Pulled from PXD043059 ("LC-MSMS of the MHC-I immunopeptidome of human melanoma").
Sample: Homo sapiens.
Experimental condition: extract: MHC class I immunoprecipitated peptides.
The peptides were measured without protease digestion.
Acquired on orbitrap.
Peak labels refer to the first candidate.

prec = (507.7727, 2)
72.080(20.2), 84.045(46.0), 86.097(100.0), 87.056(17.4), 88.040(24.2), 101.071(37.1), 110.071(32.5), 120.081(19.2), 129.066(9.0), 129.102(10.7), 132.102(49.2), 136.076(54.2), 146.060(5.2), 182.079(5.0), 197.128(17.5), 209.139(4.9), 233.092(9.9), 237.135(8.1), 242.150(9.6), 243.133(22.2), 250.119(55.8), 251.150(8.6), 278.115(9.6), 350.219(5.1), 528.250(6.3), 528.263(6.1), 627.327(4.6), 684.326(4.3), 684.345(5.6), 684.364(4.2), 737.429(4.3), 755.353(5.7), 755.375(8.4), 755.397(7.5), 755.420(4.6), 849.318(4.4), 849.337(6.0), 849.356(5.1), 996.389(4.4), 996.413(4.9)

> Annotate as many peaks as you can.
132.102 y(1) | 737.429 y(7) | 278.115 b(2) | 528.263 b(4) | 627.327 b(5) | 684.345 b(6) | 755.375 b(7) | 242.150 y(2)-18 | 243.133 y(2)-17 | 87.056 a(1) | 250.119 a(2) | 129.066 int GA | 209.139 int HV-28 | 237.135 int HV | 251.150 int IH | 350.219 int IHV | 72.080 imm V | 84.045 imm Q-17 | 86.097 imm L/I | 101.071 imm Q | 110.071 imm H | 136.076 imm Y

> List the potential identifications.
NYIHVGAQL [0.99]

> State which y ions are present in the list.
y1 and y7.

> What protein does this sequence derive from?
Unconventional myosin-Id (MYO1D, O94832), residues 229 to 237.